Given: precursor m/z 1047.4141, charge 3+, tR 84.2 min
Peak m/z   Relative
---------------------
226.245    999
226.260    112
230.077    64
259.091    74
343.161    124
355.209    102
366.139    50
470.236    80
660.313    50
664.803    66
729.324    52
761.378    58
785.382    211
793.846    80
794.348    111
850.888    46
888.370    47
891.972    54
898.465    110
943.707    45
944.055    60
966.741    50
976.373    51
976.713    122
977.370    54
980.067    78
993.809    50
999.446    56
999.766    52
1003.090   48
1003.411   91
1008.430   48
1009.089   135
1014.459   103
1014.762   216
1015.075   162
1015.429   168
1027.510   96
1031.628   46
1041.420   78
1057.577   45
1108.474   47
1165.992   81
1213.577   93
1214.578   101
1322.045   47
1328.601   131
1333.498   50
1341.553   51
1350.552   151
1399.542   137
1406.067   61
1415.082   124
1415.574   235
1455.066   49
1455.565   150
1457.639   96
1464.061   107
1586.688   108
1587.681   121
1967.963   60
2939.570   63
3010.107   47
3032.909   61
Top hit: NVEGS[+79.9663]NEDEEEEIEEDGEEISEVDHAK (confidence 0.99)
Modified residues: phosphorylation on S5
Formula: C122H187N32O63P
Mass error: +1.7 ppm
Explained intensity: 50%
Bond coverage: 13 of 26
Neutral mass: 3139.220 Da
Annotation:
ion	m/z
b3	343.161
y3	355.209
y4	470.236
y12^2	664.803
y13^2	729.324
y7	785.382
y14^2	793.846
y14^2 M+1	794.348
y8	898.465
y25^3	976.373
y25^3 M+1	976.713
parent-H3PO4^3	1014.762
y9	1027.510
parent-H2O^3	1041.420
y19^2	1108.474
y20^2	1165.992
y11	1213.577
y11 M+1	1214.578
y23-H3PO4^2	1322.045
y12	1328.601
y24-H3PO4^2	1350.552
y24^2	1399.542
y25-H3PO4^2	1415.082
y25-H3PO4^2 M+1	1415.574
y25-H2O^2	1455.066
y25-H2O^2 M+1	1455.565
y13	1457.639
y25^2	1464.061
y14	1586.688
y14 M+1	1587.681

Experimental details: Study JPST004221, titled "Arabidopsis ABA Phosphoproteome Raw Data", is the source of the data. The analysed material came from Arabidopsis thaliana. Sample details: strain: Col-0; genotype: wild type; material: root; treatment: abscisic acid (ABA); dose: 50 µM; time: 0 min; extract: phosphopeptide enrichment (HAMMOC). Digestion was done with trypsin. The instrument was Q Exactive, and the fragmentation method was HCD.